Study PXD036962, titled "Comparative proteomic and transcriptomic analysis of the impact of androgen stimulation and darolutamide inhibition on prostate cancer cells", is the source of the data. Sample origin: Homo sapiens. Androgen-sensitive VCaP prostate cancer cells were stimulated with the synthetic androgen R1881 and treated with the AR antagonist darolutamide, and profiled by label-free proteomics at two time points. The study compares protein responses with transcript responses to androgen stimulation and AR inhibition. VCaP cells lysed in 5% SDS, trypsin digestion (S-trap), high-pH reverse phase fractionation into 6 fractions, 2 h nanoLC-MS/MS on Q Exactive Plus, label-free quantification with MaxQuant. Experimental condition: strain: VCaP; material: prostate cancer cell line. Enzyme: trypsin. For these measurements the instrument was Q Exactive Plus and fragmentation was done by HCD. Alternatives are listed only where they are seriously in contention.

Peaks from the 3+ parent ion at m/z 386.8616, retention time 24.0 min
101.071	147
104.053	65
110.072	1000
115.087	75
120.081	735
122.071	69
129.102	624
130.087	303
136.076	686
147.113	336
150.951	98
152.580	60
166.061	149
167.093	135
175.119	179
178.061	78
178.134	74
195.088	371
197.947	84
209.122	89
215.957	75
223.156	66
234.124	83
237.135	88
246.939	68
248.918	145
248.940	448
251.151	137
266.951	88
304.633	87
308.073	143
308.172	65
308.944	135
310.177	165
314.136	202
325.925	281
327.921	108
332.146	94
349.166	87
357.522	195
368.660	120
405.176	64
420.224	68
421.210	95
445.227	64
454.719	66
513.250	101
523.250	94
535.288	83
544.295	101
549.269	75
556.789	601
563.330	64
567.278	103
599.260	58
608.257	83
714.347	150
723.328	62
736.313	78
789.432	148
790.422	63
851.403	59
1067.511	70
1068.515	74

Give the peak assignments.
147.113,y1
310.177,y2
567.278,y4
714.347,y5
851.403,y6
454.719,y7(2+)
523.250,y8(2+)
251.151,b2
308.172,b3
445.227,b4
129.102,y1-H2O
130.087,y1-NH3
420.224,y3-H2O
421.210,y3-NH3
549.269,y4-H2O
349.166,y5-NH3(2+)
223.156,a2
167.093,HG-CO internal
195.088,HG internal
332.146,HGH internal
405.176,FEQ internal
101.071,imm Q
110.072,imm H
120.081,imm F
136.076,imm Y

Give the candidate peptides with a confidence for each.
LHGHFEQYK
Posterior probability: 0.99
Also possible: none found

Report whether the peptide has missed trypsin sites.
No missed cleavages.

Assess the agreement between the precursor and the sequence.
Computed m/z 386.8612, giving +1.0 ppm error.